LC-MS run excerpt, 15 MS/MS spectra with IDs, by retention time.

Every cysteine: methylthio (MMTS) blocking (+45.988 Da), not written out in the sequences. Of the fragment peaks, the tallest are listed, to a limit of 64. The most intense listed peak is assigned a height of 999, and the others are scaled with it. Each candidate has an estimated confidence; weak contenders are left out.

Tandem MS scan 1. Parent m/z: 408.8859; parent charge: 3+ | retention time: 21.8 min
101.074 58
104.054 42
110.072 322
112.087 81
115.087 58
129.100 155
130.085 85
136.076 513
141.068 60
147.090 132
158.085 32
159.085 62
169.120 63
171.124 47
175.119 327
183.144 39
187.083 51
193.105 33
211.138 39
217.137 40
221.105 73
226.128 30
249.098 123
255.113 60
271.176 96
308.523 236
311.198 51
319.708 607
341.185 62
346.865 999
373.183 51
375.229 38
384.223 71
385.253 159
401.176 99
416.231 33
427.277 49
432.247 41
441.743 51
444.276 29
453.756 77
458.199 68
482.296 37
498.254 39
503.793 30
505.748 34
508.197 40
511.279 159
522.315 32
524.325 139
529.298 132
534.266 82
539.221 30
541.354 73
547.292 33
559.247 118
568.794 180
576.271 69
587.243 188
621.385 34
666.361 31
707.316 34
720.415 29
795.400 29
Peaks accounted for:
112.087	immonium R-NH3
175.119	y1
308.523	y7+++
311.198	y5-NH3++
319.708	y5++
346.865	y8+++
401.176	internal-DRE
427.277	y3-NH3
458.199	b4
511.279	y8-NH3++
524.325	y4-NH3
541.354	y4
559.247	a5
568.794	y9-NH3++
587.243	b5
621.385	y5-NH3
Best candidate: ADDREPPLRR (prob. 90%)
Theoretical neutral mass: 1223.6371 Da | Source protein: Eukaryotic translation initiation factor 3 subunit A (EIF3A, A0A8V0XE72) | Taxon: Gallus gallus

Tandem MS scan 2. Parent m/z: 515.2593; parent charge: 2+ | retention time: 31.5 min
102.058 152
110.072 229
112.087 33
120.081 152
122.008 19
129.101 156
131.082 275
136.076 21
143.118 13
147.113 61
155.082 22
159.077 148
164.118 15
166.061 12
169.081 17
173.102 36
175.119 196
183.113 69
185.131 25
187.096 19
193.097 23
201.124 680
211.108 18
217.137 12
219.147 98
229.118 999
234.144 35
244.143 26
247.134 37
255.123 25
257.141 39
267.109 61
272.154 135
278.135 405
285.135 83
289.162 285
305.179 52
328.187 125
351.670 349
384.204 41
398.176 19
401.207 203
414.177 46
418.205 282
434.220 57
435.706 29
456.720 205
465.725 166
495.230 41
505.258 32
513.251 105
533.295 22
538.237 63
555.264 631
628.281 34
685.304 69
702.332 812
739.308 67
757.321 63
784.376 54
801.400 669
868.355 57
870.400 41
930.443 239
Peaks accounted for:
110.072	immonium H
112.087	immonium R-NH3
120.081	immonium F
175.119	y1
201.124	a2
211.108	b2-H2O
229.118	b2
257.141	internal-FH-CO
267.109	internal-HE
278.135	y4++
285.135	internal-FH
289.162	y2
328.187	b3
351.670	y5++
384.204	internal-VFH
401.207	y6++
414.177	internal-FHE
418.205	y3
456.720	y7-H2O++
465.725	y7++
538.237	y4-NH3
555.264	y4
685.304	y5-NH3
702.332	y5
784.376	y6-NH3
801.400	y6
930.443	y7
Best candidate: VEVFHENR (prob. 99%)
Theoretical neutral mass: 1028.5039 Da

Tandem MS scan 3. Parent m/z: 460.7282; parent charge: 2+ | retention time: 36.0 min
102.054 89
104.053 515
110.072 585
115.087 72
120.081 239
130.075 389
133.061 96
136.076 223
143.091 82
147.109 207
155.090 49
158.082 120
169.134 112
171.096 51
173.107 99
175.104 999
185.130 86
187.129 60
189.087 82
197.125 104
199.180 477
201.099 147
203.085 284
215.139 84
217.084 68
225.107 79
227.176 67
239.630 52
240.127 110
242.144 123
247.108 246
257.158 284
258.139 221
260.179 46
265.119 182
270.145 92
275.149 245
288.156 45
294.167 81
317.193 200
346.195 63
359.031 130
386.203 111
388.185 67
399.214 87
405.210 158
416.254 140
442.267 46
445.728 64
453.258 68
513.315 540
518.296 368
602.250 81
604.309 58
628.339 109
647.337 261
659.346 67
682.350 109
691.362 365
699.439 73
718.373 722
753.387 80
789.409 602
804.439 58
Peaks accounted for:
102.054	immonium E
104.053	immonium M
203.085	b2
386.203	y7-H2O++
388.185	y3-NH3
405.210	y3
518.296	y4
647.337	y5
718.373	y6
789.409	y7
Best candidate: MAAELTER (prob. 99%)
Theoretical neutral mass: 919.4433 Da | Source protein: Thimet oligopeptidase (THOP1, A0A8V1AES1) | Taxon: Gallus gallus

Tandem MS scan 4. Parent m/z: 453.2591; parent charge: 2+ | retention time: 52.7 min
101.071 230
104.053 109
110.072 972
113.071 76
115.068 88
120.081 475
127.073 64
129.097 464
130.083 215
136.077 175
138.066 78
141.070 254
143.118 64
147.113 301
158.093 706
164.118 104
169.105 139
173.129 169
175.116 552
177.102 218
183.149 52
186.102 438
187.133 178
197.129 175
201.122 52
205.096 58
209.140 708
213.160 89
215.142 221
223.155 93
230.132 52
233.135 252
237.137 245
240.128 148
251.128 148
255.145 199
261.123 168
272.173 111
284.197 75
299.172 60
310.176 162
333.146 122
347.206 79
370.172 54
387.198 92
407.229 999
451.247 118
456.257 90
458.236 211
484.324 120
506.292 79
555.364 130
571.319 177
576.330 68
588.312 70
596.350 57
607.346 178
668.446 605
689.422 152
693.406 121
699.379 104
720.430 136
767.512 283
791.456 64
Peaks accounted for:
136.077	immonium Y
147.113	y1
158.093	a2
299.172	b3
310.176	y2
407.229	y3
607.346	y5
720.430	y6
Best candidate: NAITVPYK (prob. 99%)
Theoretical neutral mass: 904.5018 Da | Source protein: Purine rich element binding protein B (LOC107049543, A0A8V0ZEG5) | Taxon: Gallus gallus
Likely interfering peptide: GFQIAPDR/2 at m/z 452.24, with b2 205.096, y3 387.198, y4 458.236, y5 571.319, y6 699.379

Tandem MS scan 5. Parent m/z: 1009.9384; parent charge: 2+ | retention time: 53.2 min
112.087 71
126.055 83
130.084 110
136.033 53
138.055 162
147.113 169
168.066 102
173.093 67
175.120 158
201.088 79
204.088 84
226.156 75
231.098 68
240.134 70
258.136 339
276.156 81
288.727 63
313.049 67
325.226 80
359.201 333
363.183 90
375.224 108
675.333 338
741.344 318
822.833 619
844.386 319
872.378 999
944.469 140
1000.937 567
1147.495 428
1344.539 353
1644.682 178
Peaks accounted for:
112.087	immonium R-NH3
130.084	y1-NH3
147.113	y1
276.156	y2
375.224	y3
675.333	y7
741.344	b6
822.833	b15++
844.386	a7
872.378	b7
1000.937	p-H2O++
1147.495	y11
1344.539	b11
Best candidate: RENFGHMPMEDGGGEVEK (prob. 90%)
Theoretical neutral mass: 2017.8622 Da | Source protein: Aldose 1-epimerase (GALM, A0A8V0YZL3) | Taxon: Gallus gallus

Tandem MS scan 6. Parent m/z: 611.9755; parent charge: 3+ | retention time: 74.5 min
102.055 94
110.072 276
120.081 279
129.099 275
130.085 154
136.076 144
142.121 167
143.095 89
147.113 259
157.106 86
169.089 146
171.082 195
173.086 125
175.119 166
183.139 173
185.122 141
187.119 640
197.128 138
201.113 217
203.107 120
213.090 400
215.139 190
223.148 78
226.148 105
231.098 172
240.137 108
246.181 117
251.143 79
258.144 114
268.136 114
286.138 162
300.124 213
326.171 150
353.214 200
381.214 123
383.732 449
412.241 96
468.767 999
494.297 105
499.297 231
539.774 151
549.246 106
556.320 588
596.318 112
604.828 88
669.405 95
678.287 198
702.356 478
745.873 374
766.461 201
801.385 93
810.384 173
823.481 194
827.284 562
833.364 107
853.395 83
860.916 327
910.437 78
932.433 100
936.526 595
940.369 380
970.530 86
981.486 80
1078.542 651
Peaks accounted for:
102.055	immonium E
120.081	immonium F
130.085	y1-NH3
147.113	y1
197.128	b2-H2O
215.139	b2
246.181	y2
326.171	b3-H2O
494.297	y4
539.774	y9++
596.318	y10++
702.356	y12++
745.873	y13++
801.385	y14-H2O++
853.395	y7
860.916	y15++
981.486	y8
1078.542	y9
Best candidate: ITESPDLPKDEDFTVK (prob. 99%)
Theoretical neutral mass: 1832.9044 Da | Source protein: SEC23-interacting protein (SEC23IP, A0A8V0XG70) | Taxon: Gallus gallus

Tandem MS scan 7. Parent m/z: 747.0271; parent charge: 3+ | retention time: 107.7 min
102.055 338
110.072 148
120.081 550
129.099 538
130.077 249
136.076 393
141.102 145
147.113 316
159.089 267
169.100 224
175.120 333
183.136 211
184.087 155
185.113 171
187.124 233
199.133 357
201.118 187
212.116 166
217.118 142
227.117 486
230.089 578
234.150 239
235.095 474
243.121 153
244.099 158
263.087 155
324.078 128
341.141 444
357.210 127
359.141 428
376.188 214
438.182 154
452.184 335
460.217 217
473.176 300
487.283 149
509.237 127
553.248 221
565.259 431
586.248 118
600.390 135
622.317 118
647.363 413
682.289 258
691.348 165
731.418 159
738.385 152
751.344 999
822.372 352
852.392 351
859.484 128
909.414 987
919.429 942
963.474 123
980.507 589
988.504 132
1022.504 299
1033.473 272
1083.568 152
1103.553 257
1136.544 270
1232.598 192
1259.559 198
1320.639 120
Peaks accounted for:
102.055	immonium E
159.089	immonium W
175.120	y1
460.217	y7++
509.237	internal-PPNEA
565.259	y4
622.317	internal-PPNEAL
738.385	b7
751.344	y5
822.372	y6
919.429	y7
963.474	b9-NH3
980.507	b9
1033.473	y8
1259.559	y10
1320.639	b12
Best candidate: KTPPNEALEPENPAWICQR (prob. 90%)
Theoretical neutral mass: 2238.0562 Da | Source protein: Endonuclease domain containing 1 (K123, A0A8V0XPK6) | Taxon: Gallus gallus

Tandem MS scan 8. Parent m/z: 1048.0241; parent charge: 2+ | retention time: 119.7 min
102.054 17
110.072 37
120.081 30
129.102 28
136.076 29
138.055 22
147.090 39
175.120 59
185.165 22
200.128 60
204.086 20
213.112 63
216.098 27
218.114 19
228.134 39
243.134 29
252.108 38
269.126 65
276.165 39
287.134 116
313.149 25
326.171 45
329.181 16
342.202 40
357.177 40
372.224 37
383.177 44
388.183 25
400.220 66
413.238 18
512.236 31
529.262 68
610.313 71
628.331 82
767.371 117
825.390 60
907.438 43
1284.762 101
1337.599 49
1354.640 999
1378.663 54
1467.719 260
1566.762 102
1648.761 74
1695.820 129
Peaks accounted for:
102.054	immonium E
120.081	immonium F
175.120	y1
216.098	internal-TN
228.134	internal-NI
243.134	internal-IE
269.126	b3-H2O
276.165	y2
287.134	b3
313.149	internal-PNT
329.181	internal-TNI
342.202	internal-IEV
357.177	internal-NIE
372.224	a4
388.183	y3-NH3
400.220	b4
512.236	b5-NH3
529.262	b5
610.313	b6-H2O
628.331	b6
767.371	y6
1337.599	y11-NH3
1354.640	y11
1467.719	y12
1566.762	y13
1695.820	y14
Best candidate: ATNIEVLPNTFQFTNETR (prob. 90%)
Theoretical neutral mass: 2094.0382 Da

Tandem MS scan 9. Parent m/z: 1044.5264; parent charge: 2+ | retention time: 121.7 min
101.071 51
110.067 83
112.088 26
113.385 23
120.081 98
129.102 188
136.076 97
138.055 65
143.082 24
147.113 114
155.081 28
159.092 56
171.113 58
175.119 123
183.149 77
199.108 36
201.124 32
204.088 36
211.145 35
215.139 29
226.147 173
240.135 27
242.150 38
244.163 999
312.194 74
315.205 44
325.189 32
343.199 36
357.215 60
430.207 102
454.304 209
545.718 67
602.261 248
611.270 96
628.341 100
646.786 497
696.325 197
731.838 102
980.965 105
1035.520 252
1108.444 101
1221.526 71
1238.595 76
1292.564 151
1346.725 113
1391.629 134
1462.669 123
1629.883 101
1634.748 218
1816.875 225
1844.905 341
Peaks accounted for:
112.088	immonium R-NH3
129.102	y1-H2O
143.082	internal-AA
147.113	y1
171.113	internal-AV
183.149	internal-PI-CO
199.108	internal-TP
201.124	internal-SI
211.145	internal-PI
242.150	internal-AVA
244.163	y2
312.194	internal-TPI
343.199	internal-VAAT
430.207	b4
454.304	y4
545.718	b10-H2O++
602.261	b11-H2O++
611.270	b11++
646.786	b12++
696.325	b13++
731.838	b14++
1035.520	p-H2O++
1108.444	b10
1221.526	b11
1292.564	b12
1391.629	b13
1462.669	b14
1634.748	b16
1844.905	b18
Best candidate: RGTDECAIESIAVAATPIPK (prob. 90%)
Theoretical neutral mass: 2087.0391 Da | Source protein: Dipeptidyl peptidase 1 (CTSC, A0A8V0XNR7) | Taxon: Gallus gallus

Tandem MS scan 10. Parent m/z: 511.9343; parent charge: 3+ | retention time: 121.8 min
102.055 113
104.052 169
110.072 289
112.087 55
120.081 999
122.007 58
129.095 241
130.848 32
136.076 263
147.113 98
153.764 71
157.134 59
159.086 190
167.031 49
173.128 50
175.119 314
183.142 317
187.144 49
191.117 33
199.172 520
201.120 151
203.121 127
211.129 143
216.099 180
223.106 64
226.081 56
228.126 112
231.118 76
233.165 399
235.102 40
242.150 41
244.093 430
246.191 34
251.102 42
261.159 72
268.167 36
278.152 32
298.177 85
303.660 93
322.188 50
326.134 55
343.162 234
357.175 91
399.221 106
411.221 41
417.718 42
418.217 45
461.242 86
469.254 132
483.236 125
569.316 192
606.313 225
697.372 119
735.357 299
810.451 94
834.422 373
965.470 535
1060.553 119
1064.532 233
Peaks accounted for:
102.055	immonium E
104.052	immonium M
110.072	immonium H
112.087	immonium R-NH3
120.081	immonium F
175.119	y1
203.121	internal-VM-CO
216.099	internal-NE-CO
226.081	internal-NE-H2O
231.118	internal-VM
244.093	internal-NE
303.660	y4++
322.188	y2
343.162	internal-NEV
357.175	internal-LNE
417.718	y6++
418.217	y6++ 13C
469.254	y3
483.236	y7++
606.313	y4
735.357	y5
834.422	y6
965.470	y7
1064.532	y8
Best candidate: ILNEVMVEHFFR (prob. 99%)
Theoretical neutral mass: 1532.7810 Da | Source protein: Required for meiotic nuclear division 5 homolog A (RMND5A, A0A8V0ZAH3) | Taxon: Gallus gallus

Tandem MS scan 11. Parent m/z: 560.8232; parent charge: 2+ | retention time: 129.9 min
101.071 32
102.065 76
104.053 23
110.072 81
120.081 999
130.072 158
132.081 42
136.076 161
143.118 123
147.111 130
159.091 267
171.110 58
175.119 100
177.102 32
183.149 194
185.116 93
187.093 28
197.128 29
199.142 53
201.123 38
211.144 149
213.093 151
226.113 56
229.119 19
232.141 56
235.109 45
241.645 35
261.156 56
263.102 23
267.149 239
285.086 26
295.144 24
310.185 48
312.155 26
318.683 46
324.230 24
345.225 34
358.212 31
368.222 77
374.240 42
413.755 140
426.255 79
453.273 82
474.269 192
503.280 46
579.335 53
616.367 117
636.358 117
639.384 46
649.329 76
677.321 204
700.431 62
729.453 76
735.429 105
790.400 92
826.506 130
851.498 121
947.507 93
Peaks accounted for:
120.081	immonium F
147.111	y1
261.156	y2
267.149	a2
295.144	b2
324.230	internal-PLI
358.212	internal-FPL
374.240	y3
413.755	y7++
453.273	internal-PLIE
503.280	y4
616.367	y5
729.453	y6
826.506	y7
Best candidate: FFPLIELNK (prob. 99%)
Theoretical neutral mass: 1119.6328 Da | Source protein: Replication protein A 70 kDa DNA-binding subunit (RPA1, Q5ZJJ2) | Taxon: Gallus gallus
Likely interfering peptide: YDRLEIWDGFPDVGPHIGR/4 at m/z 561.28, with y1 175.119, y2 232.141, y3 345.225, y5 579.335, y6 636.358, b5 677.321, y7 735.429, y9 947.507

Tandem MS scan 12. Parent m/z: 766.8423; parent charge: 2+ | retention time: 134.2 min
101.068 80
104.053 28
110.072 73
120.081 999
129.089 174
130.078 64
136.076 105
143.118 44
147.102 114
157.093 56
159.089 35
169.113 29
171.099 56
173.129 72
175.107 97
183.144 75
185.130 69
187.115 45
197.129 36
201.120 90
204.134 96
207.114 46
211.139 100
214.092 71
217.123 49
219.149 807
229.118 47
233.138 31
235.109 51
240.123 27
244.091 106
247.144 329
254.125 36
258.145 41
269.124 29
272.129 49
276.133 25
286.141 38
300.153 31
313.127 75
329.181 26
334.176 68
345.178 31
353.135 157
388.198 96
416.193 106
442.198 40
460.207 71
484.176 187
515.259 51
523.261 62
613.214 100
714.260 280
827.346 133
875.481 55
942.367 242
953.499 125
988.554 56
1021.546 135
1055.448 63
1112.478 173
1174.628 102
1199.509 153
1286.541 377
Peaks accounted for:
104.053	immonium M
120.081	immonium F
204.134	y2
207.114	internal-FS-CO
219.149	a2
229.118	internal-LD
235.109	internal-FS
247.144	b2
258.145	internal-SGL
286.141	internal-GLD
334.176	b3
345.178	internal-SSGL
353.135	y3
484.176	y4
613.214	y5
714.260	y6
827.346	y7
942.367	y8
1055.448	y9
1112.478	y10
1199.509	y11
1286.541	y12
Best candidate: VFSSGLDITEMCGK (prob. 99%)
Theoretical neutral mass: 1531.6721 Da | Source protein: Enoyl-CoA delta isomerase 1, mitochondrial (ECI1, A0A8V0YYX3) | Taxon: Gallus gallus

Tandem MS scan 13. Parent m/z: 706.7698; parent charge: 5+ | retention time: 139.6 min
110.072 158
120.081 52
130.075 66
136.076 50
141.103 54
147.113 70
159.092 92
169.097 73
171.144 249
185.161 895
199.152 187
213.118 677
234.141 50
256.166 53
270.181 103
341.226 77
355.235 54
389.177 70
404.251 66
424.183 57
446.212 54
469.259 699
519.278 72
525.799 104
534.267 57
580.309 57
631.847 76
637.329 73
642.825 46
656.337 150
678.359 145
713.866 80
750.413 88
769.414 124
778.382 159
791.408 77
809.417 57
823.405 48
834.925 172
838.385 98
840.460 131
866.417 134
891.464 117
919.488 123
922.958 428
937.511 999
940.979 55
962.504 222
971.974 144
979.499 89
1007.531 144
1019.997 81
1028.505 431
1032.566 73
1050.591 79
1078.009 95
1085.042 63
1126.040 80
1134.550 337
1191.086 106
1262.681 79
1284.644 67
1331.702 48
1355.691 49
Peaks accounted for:
110.072	immonium H
120.081	immonium F
147.113	y1
159.092	immonium W
404.251	y4
424.183	internal-DPNP
469.259	y9++
519.278	y5
525.799	y10++
534.267	internal-PALHD
631.847	y12++
656.337	y6
769.414	y7
840.460	y8
937.511	y9
962.504	b17-H2O++
1050.591	y10
1262.681	y12
1284.644	y23++
Best candidate: VILSLEHGLWAPNLHFNDPNPDIPALHDGSLK (prob. 90%)
Theoretical neutral mass: 3528.8154 Da | Source protein: Fatty acid synthase (FASN, P12276) | Taxon: Gallus gallus

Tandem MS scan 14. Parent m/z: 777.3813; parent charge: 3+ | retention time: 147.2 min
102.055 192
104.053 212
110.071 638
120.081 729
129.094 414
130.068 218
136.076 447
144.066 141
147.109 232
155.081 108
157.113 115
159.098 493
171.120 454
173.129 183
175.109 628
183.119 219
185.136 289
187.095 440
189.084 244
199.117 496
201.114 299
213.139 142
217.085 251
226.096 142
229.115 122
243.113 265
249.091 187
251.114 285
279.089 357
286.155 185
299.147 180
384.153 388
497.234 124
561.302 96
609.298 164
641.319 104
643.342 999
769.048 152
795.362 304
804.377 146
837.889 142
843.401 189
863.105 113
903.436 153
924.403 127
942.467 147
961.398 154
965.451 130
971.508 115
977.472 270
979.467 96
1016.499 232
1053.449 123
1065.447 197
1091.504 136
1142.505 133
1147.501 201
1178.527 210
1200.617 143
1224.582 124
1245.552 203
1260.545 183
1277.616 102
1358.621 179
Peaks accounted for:
102.055	immonium E
110.071	immonium H
136.076	immonium Y
189.084	a2
217.085	b2
643.342	y6
961.398	b8
971.508	y9
1260.545	b10
Best candidate: DTDSEYLHWLVTNIPGNDIK (prob. 90%)
Theoretical neutral mass: 2329.1226 Da

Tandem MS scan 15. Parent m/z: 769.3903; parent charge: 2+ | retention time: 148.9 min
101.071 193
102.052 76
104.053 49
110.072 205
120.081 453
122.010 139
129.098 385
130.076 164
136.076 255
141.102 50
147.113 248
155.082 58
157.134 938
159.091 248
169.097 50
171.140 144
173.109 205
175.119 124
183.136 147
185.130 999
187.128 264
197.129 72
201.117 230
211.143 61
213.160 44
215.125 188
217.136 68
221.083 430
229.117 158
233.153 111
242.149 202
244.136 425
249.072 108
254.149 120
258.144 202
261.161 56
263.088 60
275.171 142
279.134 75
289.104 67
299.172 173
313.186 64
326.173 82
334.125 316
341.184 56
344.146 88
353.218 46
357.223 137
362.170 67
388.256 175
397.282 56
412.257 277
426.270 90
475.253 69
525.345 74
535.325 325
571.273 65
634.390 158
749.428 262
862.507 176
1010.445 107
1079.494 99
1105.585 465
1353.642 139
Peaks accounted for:
101.071	immonium Q
120.081	immonium F
147.113	y1
157.134	a2
185.130	b2
229.117	internal-LD
242.149	internal-QL
249.072	internal-CV
258.144	y2-NH3
261.161	internal-FL
263.088	internal-LC
275.171	y2
334.125	b3
362.170	internal-DVF
388.256	y3
475.253	internal-LDVF
535.325	y4
634.390	y5
749.428	y6
862.507	y7
1105.585	y9
1353.642	y11
Best candidate: ALCVDQLDVFLQK (prob. 99%)
Theoretical neutral mass: 1536.7680 Da | Source protein: RNA-binding protein 26 (RBM26, A0A1D5NWP6) | Taxon: Gallus gallus

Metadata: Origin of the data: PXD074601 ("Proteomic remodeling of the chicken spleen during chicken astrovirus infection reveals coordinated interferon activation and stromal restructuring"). This sample is of Gallus gallus origin. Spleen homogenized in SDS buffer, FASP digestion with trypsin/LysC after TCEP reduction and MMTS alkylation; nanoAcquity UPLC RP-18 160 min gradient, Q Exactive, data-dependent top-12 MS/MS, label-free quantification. Experimental condition: strain: specific-pathogen-free White Leghorn; material: spleen; time: 4 days post-infection. The digesting enzyme was trypsin. Measured on Q Exactive.